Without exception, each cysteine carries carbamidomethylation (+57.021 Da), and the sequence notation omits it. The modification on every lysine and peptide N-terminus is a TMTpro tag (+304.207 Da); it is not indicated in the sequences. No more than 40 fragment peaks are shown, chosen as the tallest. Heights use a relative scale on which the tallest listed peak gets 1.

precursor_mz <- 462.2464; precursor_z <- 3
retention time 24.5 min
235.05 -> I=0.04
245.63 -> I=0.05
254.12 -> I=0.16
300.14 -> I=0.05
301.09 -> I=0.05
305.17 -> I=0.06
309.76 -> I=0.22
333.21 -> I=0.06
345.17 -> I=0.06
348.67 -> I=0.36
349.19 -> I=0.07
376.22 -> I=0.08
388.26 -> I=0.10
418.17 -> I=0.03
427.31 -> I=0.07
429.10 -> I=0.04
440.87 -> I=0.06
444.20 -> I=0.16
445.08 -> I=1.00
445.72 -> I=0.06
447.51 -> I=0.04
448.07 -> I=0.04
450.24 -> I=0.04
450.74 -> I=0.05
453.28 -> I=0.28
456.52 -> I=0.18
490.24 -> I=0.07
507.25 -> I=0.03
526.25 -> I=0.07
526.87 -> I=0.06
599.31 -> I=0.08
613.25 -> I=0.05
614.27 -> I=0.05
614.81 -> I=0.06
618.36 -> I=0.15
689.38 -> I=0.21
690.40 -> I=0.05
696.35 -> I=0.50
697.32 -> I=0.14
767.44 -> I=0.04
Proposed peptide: ANQAPHEGTR
Assignment confidence: 0.99
Runners-up: none close
Chemical formula: C51[13C]7H94N18[15N]2O19
Monoisotopic mass: 1383.7180 Da
Bond coverage: 6 of 9
Residues the ladder does not order: H6-E7, G8-R10
Peak labels: y5^2 (300.14) | b3^2 (309.76) | y3 (333.21) | y6^2 (348.67) | b1 (376.22) | y4-18 (444.20) | b6-18^2 (453.28) | parent-18^3 (456.52) | b2 (490.24) | b7^2 (526.87) | y5 (599.31) | b3 (618.36) | b4 (689.38) | b4 iso1 (690.40) | y6 (696.35) | y6 iso1 (697.32) | y7 (767.44)

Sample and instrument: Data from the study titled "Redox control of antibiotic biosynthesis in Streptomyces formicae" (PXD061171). Source organism: Streptomyces formicae. Sample details: material: whole-cell biomass; medium: SFM agar; time: 5 days growth. Proteolysis was carried out with trypsin. The instrument was Orbitrap Eclipse, and the fragmentation method was CID. Fragment tolerance: 0.5 m/z.